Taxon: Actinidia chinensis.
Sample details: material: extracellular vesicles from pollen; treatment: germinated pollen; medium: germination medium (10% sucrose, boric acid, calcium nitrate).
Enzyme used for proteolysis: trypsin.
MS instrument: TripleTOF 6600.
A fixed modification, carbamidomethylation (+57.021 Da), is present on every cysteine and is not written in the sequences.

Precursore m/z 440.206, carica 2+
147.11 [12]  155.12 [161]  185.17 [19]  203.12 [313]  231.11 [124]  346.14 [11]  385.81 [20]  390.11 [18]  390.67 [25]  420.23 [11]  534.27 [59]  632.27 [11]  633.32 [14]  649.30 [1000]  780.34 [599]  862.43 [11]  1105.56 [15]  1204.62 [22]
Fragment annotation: {"147.11": "y1", "203.12": "a2", "231.11": "b2", "346.14": "b3", "390.11": "int. DNC", "390.67": "y6(2+)", "420.23": "y3", "534.27": "y4", "632.27": "y5-NH3", "649.30": "y5", "780.34": "y6"}
Best match: VMDNCLK
P(correct): 99%
Modified residues: only the fixed ones
Monoisotopic mass: 878.3990 Da
Cleavages seen: 5 of 6
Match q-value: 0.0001